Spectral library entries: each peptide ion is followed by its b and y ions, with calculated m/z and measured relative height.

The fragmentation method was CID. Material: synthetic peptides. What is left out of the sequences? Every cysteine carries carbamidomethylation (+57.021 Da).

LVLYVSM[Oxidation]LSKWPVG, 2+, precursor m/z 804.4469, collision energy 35
272.160[38.0] "y3"
458.240[33.0] "y4"
489.307[2.0] "b4"
560.297[4.0] "y10^2"
575.831[3.0] "b10^2"
586.335[12.0] "y5"
588.376[5.0] "b5"
641.829[1.0] "y11^2"
668.870[23.0] "b11^2"
673.367[15.0] "y6"
675.408[3.0] "b6"
698.371[6.0] "y12^2"
717.397[54.0] "b12^2"
747.905[7.0] "y13^2"
766.931[72.0] "b13^2"
786.451[22.0] "y7"
822.443[3.0] "b7"
933.486[2.0] "y8"
935.527[6.0] "b8"
1020.518[4.0] "y9"
1022.559[12.0] "b9"
1119.587[2.0] "y10"
1150.654[46.0] "b10"
1336.733[100.0] "b11"

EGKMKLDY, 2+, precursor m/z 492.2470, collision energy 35
182.081[50.0] "y1"
297.108[50.0] "y2"
401.710[100.0] "b7^2"
427.726[100.0] "y7^2"
669.328[50.0] "y5"
802.413[25.0] "b7"

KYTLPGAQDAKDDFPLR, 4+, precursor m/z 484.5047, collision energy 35
175.119[2.0] "y1"
193.132[8.0] "y3^2"
197.110[1.0] "b3^2"
253.652[2.0] "b4^2"
288.203[6.0] "y2"
292.166[2.0] "b2"
302.179[4.0] "b5^2"
330.689[5.0] "b6^2"
366.208[33.0] "b7^2"
385.256[45.0] "y3"
393.213[4.0] "b3"
402.203[20.0] "y10^3"
425.882[11.0] "y11^3"
430.237[15.0] "b8^2"
445.740[2.0] "y7^2"
468.565[12.0] "b13^3"
477.241[100.0] "y13^3"
487.751[3.0] "b9^2"
506.297[47.0] "b4"
514.935[5.0] "y14^3"
517.588[8.0] "b14^3"
523.269[5.0] "b10^2"
532.324[6.0] "y4"
538.772[48.0] "y9^2"
549.939[2.0] "b15^3"
587.317[2.0] "b11^2"
602.801[43.0] "y10^2"
603.350[42.0] "b5"
638.320[9.0] "y11^2"
644.830[3.0] "b12^2"
647.351[5.0] "y5"
660.372[21.0] "b6"
666.831[32.0] "y12^2"
702.344[39.0] "b13^2"
715.357[15.0] "y13^2"
731.409[9.0] "b7"
762.378[3.0] "y6"
775.878[20.0] "b14^2"

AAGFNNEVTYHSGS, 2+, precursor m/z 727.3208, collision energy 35
250.103[1.0] "y3"
347.171[4.0] "b4"
387.162[19.0] "y4"
461.214[5.0] "b5"
550.226[21.0] "y5"
554.239[3.0] "y10^2"
575.257[5.0] "b6"
602.773[8.0] "b11^2"
627.773[8.0] "y11^2"
646.289[10.0] "b12^2"
651.273[100.0] "y6"
656.284[33.0] "y12^2"
674.799[13.0] "b13^2"
691.802[7.0] "y13^2"
704.300[7.0] "b7"
750.342[37.0] "y7"
803.368[23.0] "b8"
879.384[19.0] "y8"
904.416[7.0] "b9"
993.427[24.0] "y9"
1067.479[6.0] "b10"
1107.470[36.0] "y10"
1204.538[5.0] "b11"
1254.539[2.0] "y11"
1311.560[6.0] "y12"

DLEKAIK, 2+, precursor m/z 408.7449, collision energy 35
147.113[18.0] "y1"
229.118[25.0] "b2"
230.168[2.0] "y4^2"
243.632[3.0] "b4^2"
260.197[6.0] "y2"
294.689[3.0] "y5^2"
331.234[15.0] "y3"
351.231[95.0] "y6^2"
358.161[8.0] "b3"
459.329[32.0] "y4"
486.256[5.0] "b4"
557.293[14.0] "b5"
588.372[100.0] "y5"
670.377[38.0] "b6"

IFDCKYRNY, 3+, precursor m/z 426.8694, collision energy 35
182.081[10.0] "y1"
261.160[7.8] "b2"
308.148[1.1] "y4^2"
376.187[12.2] "b3"
452.225[37.8] "y3"
509.724[100.0] "y7^2"
549.263[2.2] "b8^2"
583.258[76.7] "y8^2"
615.289[5.6] "y4"

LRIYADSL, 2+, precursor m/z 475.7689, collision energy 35
219.134[38.0] "y2"
270.192[33.0] "b2"
334.161[13.0] "y3"
366.706[2.0] "b6^2"
383.277[17.0] "b3"
405.198[10.0] "y4"
410.222[89.0] "b7^2"
419.227[1.0] "y7^2"
546.340[78.0] "b4"
568.261[7.0] "y5"
617.377[73.0] "b5"
681.345[16.0] "y6"
732.404[78.0] "b6"
819.436[100.0] "b7"
837.446[3.0] "y7"

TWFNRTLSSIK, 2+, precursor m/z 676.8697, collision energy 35
260.197[33.0] "y2"
288.134[28.0] "b2"
347.229[14.0] "y3"
353.177[3.0] "b5^2"
403.701[2.0] "b6^2"
434.261[22.0] "y4"
435.203[11.0] "b3"
459.772[5.0] "y8^2"
460.243[6.0] "b7^2"
503.759[3.0] "b8^2"
533.306[40.0] "y9^2"
547.345[13.0] "y5"
549.246[5.0] "b4"
603.817[8.0] "b10^2"
626.346[21.0] "y10^2"
648.393[24.0] "y6"
705.347[11.0] "b5"
804.494[9.0] "y7"
806.394[13.0] "b6"
918.537[20.0] "y8"
919.478[58.0] "b7"
1006.510[30.0] "b8"
1065.605[51.0] "y9"
1093.542[54.0] "b9"
1206.627[100.0] "b10"

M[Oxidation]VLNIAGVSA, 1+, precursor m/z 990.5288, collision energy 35
360.195[2.0] "b3"
474.238[4.0] "b4"
517.298[1.0] "y6"
587.322[16.0] "b5"
631.341[3.0] "y7"
658.359[10.0] "b6"
715.381[8.0] "b7"
744.425[3.0] "y8"
814.449[100.0] "b8"
843.493[1.0] "y9"
901.481[35.0] "b9"

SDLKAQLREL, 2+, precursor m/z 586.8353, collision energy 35
316.150[1.0] "b3"
417.246[6.0] "y3"
429.264[18.0] "y7^2"
444.245[2.0] "b4"
456.767[7.0] "b8^2"
485.806[100.0] "y8^2"
515.282[6.0] "b5"
521.288[10.0] "b9^2"
530.330[19.0] "y4"
543.319[3.0] "y9^2"
643.341[2.0] "b6"
658.388[17.0] "y5"
729.425[53.0] "y6"
756.425[3.0] "b7"
857.520[7.0] "y7"
912.526[2.0] "b8"

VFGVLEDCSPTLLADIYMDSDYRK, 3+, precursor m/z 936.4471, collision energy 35
304.166[4.0] "b3"
403.234[3.0] "b4"
466.277[2.0] "y3"
516.318[3.0] "b5"
645.361[3.0] "b6"
668.336[3.0] "y5"
688.811[1.0] "y11^2"
745.353[2.0] "y12^2"
760.388[3.0] "b7"
783.363[1.0] "y6"
900.945[11.0] "y15^2"
914.404[2.0] "y7"
920.418[2.0] "b8"
944.461[4.0] "y16^2"
1024.477[26.0] "y17^2"
1077.467[3.0] "y8"
1081.990[48.0] "y18^2"
1146.512[63.0] "y19^2"
1190.551[4.0] "y9"
1203.054[100.0] "y20^2"
1205.551[6.0] "b11"
1281.099[22.0] "y22^2"

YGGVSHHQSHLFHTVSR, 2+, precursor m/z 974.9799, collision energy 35
361.219[4.0] "y3"
462.267[14.0] "y4"
599.326[37.0] "y5"
601.273[23.0] "b6"
602.286[1.0] "b11^2"
674.847[21.0] "y11^2"
675.821[1.0] "b12^2"
738.332[30.0] "b7"
743.377[30.0] "y12^2"
744.350[5.0] "b13^2"
746.394[56.0] "y6"
786.893[36.0] "y13^2"
794.874[2.0] "b14^2"
836.427[6.0] "y14^2"
844.408[4.0] "b15^2"
859.478[33.0] "y7"
864.938[37.0] "y15^2"
866.390[40.0] "b8"
887.924[3.0] "b16^2"
893.448[7.0] "y16^2"
953.422[22.0] "b9"
996.537[38.0] "y8"
1083.569[78.0] "y9"
1090.481[19.0] "b10"
1203.565[39.0] "b11"
1211.628[74.0] "y10"
1348.687[100.0] "y11"
1350.634[41.0] "b12"
1485.746[8.0] "y12"
1487.693[22.0] "b13"
1572.778[6.0] "y13"
1588.740[3.0] "b14"
1687.809[11.0] "b15"
1774.841[4.0] "b16"